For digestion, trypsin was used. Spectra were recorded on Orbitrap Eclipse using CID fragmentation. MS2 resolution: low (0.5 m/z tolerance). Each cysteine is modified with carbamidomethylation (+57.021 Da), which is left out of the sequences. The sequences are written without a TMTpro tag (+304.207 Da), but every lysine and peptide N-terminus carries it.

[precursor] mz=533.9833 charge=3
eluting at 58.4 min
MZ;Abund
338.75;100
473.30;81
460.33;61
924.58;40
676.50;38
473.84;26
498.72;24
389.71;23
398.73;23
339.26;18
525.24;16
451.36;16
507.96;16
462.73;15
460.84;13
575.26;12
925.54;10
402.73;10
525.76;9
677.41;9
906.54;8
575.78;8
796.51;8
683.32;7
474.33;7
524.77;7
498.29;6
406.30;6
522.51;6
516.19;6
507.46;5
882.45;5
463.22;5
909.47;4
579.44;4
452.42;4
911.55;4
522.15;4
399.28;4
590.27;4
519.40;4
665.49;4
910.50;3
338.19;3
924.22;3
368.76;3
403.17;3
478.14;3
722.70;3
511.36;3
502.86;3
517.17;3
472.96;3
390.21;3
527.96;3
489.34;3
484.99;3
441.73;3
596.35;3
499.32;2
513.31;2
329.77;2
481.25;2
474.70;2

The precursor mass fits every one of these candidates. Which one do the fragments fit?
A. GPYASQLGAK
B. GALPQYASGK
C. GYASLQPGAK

C, which is GYASLQPGAK. b and y ions with a match: 4 for A, 3 for B and 12 for C.

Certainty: high
Fragment matches:
338.75,y4²⁺
389.71,b5-H2O²⁺
398.73,b5²⁺
402.73,y5²⁺
451.36,y1
452.42,y1 M+1
462.73,b6²⁺
511.36,b7²⁺
525.24,b2
575.26,b9²⁺
579.44,y3
596.35,b3
676.50,y4
677.41,y4 M+1
683.32,b4
796.51,b5
906.54,b6-H2O
924.58,b6
925.54,b6 M+1